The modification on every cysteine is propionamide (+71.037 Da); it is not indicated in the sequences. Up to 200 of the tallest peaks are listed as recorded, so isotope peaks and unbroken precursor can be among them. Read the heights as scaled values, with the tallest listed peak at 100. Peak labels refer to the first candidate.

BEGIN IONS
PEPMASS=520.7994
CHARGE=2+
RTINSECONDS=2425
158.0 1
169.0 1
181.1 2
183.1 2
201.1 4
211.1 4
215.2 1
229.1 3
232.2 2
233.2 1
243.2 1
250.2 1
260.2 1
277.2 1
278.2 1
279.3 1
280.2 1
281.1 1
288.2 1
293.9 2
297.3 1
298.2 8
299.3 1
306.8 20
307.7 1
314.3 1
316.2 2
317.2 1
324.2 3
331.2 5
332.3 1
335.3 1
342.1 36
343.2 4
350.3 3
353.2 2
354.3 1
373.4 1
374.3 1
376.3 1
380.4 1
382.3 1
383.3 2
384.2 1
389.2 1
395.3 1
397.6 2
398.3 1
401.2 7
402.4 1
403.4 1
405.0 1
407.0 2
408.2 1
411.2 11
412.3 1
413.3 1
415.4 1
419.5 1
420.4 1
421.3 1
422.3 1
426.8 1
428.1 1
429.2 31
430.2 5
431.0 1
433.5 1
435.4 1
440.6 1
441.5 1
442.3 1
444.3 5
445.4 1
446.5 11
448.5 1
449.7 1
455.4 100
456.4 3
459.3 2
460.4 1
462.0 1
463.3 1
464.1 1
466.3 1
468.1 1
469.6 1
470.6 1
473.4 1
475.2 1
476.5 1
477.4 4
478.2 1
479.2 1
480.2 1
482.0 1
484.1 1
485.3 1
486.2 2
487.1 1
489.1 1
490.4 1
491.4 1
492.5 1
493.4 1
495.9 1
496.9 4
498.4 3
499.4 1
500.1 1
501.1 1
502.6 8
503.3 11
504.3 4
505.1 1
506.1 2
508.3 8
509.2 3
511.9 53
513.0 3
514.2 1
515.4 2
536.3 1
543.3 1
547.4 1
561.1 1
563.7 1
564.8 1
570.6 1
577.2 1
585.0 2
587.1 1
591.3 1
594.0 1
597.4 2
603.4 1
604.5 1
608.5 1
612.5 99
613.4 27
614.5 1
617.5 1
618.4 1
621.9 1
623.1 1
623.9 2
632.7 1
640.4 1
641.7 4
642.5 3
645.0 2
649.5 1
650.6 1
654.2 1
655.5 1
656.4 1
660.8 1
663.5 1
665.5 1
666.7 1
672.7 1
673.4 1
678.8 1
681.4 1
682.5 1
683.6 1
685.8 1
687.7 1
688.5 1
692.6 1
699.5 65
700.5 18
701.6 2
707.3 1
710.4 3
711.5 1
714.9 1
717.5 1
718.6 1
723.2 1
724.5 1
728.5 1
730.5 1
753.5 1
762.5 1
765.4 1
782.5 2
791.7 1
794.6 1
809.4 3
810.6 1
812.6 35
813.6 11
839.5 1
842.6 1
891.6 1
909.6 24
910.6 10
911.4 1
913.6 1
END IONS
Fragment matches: 232.2 y2+, 331.2 y3+, 444.3 y4+, 515.4 y5+, 612.5 y6+, 306.8 y6++, 699.5 y7+, 350.3 y7++, 812.6 y8+, 909.6 y9+, 455.4 y9++, 229.1 b2+, 342.1 b3+, 429.2 b4+, 710.4 b7+, 809.4 b8+, 446.5 y9-H2O++, 211.1 b2-H2O+, 324.2 b3-H2O+, 411.2 b4-H2O+, 508.3 b5-H2O+, 201.1 a2+, 401.2 a4+, 511.9 prec-H2O++, 412.3 b4-H2O+ isotope, 430.2 b4+ isotope, 445.4 y4+ isotope, 509.2 b5-H2O+ isotope, 613.4 y6+ isotope, 700.5 y7+ isotope, 711.5 b7+ isotope, 810.6 b8+ isotope, 813.6 y8+ isotope, 910.6 y9+ isotope
Sequence: MPLSPAIVGR
How sure: 99%
Mods: none | Theoretical neutral mass: 1039.5848 Da | Bonds covered: 8 of 9 | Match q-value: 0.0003 | Neutral mass: 1039.584 Da | Stretches of unproven order: G9-R10

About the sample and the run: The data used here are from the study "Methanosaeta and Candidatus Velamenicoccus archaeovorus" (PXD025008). Sample conditions: run type: fraction series; organism: Methanosaeta and Candidatus Velamenicoccus archaeovorus (enrichment culture); material: cells; medium: methanogenic medium with limonene as carbon source; fraction: gel slice 02. Proteolysis: trypsin. Acquisition details: instrument LTQ Orbitrap Velos, fragmentation CID. The fragment scans are low resolution (about ±0.5 m/z).